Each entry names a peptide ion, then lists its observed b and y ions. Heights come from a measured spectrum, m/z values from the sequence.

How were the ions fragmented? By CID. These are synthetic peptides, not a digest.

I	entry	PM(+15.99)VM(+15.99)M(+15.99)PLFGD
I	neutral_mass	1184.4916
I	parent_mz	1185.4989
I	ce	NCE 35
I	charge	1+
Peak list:
(338.135 11) <y3>
(344.164 34) <b3>
(451.219 6) <y4>
(491.199 108) <b4>
(548.271 224) <y5>
(638.235 416) <b5>
(695.307 185) <y6>
(735.287 16) <b6>
(842.342 145) <y7>
(848.371 363) <b7>
(941.411 100) <y8>
(995.440 1000) <b8>
(1052.461 320) <b9>
(1088.446 13) <y9>
END

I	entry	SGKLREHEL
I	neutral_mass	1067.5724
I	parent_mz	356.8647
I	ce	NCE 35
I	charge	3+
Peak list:
(132.102 99) <y1>
(145.061 17) <b2>
(193.624 1) <b4(2+)>
(261.145 24) <y2>
(264.127 1) <y4(2+)>
(271.674 15) <b5(2+)>
(273.156 4) <b3>
(336.195 99) <b6(2+)>
(342.177 201) <y5(2+)>
(386.240 10) <b4>
(398.203 26) <y3>
(398.719 70) <y6(2+)>
(404.725 889) <b7(2+)>
(462.767 162) <y7(2+)>
(469.246 1000) <b8(2+)>
(491.277 238) <y8(2+)>
(527.246 6) <y4>
(542.341 5) <b5>
(671.383 6) <b6>
(683.347 5) <y5>
(796.431 1) <y6>
(808.442 3) <b7>
END

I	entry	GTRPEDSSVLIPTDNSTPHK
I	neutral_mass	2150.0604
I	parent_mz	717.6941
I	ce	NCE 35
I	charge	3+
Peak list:
(271.140 2) <b5(2+)>
(284.172 3) <y2>
(285.156 1) <y5(2+)>
(315.178 11) <b3>
(328.654 1) <b6(2+)>
(342.177 12) <y6(2+)>
(372.170 1) <b7(2+)>
(381.224 23) <y3>
(412.230 2) <b4>
(415.686 3) <b8(2+)>
(450.215 2) <y8(2+)>
(465.220 57) <b9(2+)>
(482.272 13) <y4>
(498.741 474) <y9(2+)>
(521.762 388) <b10(2+)>
(541.273 11) <b5>
(555.283 87) <y10(2+)>
(569.304 142) <y5>
(578.304 321) <b11(2+)>
(611.825 18) <y11(2+)>
(626.830 7) <b12(2+)>
(656.300 23) <b6>
(661.359 2) <y12(2+)>
(677.354 16) <b13(2+)>
(683.347 20) <y6>
(704.875 15) <y13(2+)>
(743.332 12) <b7>
(748.391 11) <y14(2+)>
(791.889 1) <b15(2+)>
(798.374 28) <y7>
(805.905 1) <y15(2+)>
(830.364 19) <b8>
(835.405 5) <b16(2+)>
(870.426 2) <y16(2+)>
(885.929 31) <b17(2+)>
(899.422 38) <y8>
(929.432 110) <b9>
(934.455 7) <b18(2+)>
(996.474 1000) <y9>
(1002.985 22) <b19(2+)>
(1042.516 253) <b10>
(1047.527 2) <y19(2+)>
(1109.559 52) <y10>
(1155.600 251) <b11>
(1222.643 15) <y11>
(1321.711 1) <y12>
(1353.701 1) <b13>
END

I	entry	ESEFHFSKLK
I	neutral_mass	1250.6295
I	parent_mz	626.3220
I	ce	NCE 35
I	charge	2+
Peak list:
(217.082 34) <b2>
(260.197 226) <y2>
(346.124 116) <b3>
(380.229 117) <y6(2+)>
(388.292 141) <y3>
(389.164 28) <b6(2+)>
(432.680 15) <b7(2+)>
(453.763 367) <y7(2+)>
(475.324 533) <y4>
(493.193 46) <b4>
(496.727 27) <b8(2+)>
(518.285 199) <y8(2+)>
(553.269 266) <b9(2+)>
(561.801 485) <y9(2+)>
(622.392 33) <y5>
(630.252 50) <b5>
(759.451 1000) <y6>
(777.320 299) <b6>
(864.352 102) <b7>
(906.520 570) <y7>
(992.447 293) <b8>
(1035.562 79) <y8>
(1105.531 514) <b9>
(1122.594 24) <y9>
END

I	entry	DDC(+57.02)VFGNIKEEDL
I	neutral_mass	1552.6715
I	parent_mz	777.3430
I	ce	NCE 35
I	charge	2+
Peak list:
(231.061 7) <b2>
(247.129 51) <y2>
(376.171 17) <y3>
(391.092 115) <b3>
(459.232 9) <y8(2+)>
(490.160 122) <b4>
(505.214 37) <y4>
(525.240 13) <b9(2+)>
(582.301 5) <y10(2+)>
(589.761 23) <b10(2+)>
(633.309 423) <y5>
(637.229 207) <b5>
(654.282 182) <b11(2+)>
(662.316 202) <y11(2+)>
(694.250 104) <b6>
(711.796 1000) <b12(2+)>
(719.830 25) <y12(2+)>
(746.393 183) <y6>
(808.293 61) <b7>
(860.436 75) <y7>
(917.457 416) <y8>
(921.377 334) <b8>
(1049.472 41) <b9>
(1064.526 500) <y9>
(1163.594 63) <y10>
(1178.515 101) <b10>
(1307.557 236) <b11>
(1323.625 6) <y11>
(1422.584 13) <b12>
END